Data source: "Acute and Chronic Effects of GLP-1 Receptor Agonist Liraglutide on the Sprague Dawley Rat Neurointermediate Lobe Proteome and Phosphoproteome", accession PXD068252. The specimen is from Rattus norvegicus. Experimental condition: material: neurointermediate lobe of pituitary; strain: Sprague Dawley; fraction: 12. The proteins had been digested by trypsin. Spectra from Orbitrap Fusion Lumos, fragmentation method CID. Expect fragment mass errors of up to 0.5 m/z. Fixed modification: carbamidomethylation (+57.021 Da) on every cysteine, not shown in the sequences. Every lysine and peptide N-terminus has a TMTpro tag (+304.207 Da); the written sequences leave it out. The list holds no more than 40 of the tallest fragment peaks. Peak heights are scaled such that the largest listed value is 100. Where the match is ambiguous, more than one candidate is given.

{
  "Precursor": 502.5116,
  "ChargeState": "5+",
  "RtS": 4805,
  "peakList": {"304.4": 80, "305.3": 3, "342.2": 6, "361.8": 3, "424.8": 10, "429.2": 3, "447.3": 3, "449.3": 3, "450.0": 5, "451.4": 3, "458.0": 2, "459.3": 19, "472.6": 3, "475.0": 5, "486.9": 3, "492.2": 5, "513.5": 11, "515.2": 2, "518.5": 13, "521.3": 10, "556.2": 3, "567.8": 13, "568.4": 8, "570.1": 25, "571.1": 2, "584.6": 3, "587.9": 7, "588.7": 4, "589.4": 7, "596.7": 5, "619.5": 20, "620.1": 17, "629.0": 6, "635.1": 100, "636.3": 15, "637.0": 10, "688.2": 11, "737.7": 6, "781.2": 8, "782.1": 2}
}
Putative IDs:
- RPLILQLVHVSPEDKR, probability 0.99
Formula: C101[13C]14H196N28[15N]4O29
Theoretical neutral mass: 2507.5197 Da
Error: +0.8 ppm
Intensity explained: 69%
Backbone bonds with an ion: 6 of 15
Protein: Dynamin-1-like protein (Dnm1l, O35303)
Taxon: Rattus norvegicus
Peak assignments:
mz,ion
635.1,b(14)+++
304.4,y(2)++
619.5,b(8)++
459.3,b(9)+++
636.3,y(8)++
567.8,y(7)++
518.5,y(6)++
513.5,b(6)++
688.2,b(9)++
424.8,y(8)+++
521.3,b(11)+++
781.2,b(11)++
589.4,y(2)-H2O
737.7,b(10)++